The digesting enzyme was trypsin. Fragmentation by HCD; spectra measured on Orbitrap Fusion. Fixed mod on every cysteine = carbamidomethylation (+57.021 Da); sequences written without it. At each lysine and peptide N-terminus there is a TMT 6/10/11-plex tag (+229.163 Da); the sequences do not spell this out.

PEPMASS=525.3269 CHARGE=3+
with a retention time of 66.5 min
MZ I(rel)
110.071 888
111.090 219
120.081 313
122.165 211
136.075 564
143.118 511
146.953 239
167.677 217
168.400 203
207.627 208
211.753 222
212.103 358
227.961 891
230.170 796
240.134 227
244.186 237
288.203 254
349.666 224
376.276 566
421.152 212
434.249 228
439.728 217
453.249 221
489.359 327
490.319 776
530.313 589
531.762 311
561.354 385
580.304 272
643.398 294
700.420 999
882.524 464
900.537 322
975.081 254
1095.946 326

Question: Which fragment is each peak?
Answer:
  230.170 cleaved tag
  376.276 y1
  490.319 y3
  530.313 b4
  561.354 y4
  643.398 b5
  700.420 b6
  882.524 b8-H2O
  900.537 b8

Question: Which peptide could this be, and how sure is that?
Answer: TAAGLGLSIAGGK 99%

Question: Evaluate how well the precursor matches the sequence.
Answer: The mass error is -1.0 ppm, as the calculated m/z is 525.3274.

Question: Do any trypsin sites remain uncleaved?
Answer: Missed sites: 0.

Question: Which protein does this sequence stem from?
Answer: Protein lap4 (scrib, Q7KRY7), residues 737 to 749; the same sequence is also encoded elsewhere (other genes: 2).